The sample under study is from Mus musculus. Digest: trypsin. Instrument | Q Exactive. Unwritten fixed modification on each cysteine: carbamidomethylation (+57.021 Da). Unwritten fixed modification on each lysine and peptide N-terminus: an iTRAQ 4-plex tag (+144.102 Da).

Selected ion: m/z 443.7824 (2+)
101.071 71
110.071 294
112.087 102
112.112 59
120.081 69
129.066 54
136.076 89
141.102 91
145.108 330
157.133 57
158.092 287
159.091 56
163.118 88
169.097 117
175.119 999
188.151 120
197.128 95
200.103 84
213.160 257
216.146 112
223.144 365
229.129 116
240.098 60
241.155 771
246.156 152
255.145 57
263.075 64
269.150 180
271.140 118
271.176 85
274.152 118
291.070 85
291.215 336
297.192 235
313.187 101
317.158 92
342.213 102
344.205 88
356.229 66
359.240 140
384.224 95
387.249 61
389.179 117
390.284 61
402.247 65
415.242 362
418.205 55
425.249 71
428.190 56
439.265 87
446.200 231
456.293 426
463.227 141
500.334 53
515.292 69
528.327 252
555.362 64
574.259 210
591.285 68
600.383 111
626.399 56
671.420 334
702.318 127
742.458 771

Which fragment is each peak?
112.087  immonium R-NH3
145.108  intact tag
158.092  y1-NH3
175.119  y1
188.151  a1
200.103  internal-AGA
216.146  b1
229.129  y2-NH3
246.156  y2
313.187  internal-AGAL
342.213  y3-NH3
344.205  b3
359.240  y3
387.249  a4
415.242  b4
500.334  a5
528.327  b5
600.383  y6
671.420  y7

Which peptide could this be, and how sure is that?
AAGALLAR (prob. 0.98)

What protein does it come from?
Glutamate--cysteine ligase regulatory subunit (Gclm, O09172), residues 7 to 14.

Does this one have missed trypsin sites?
Count: 0.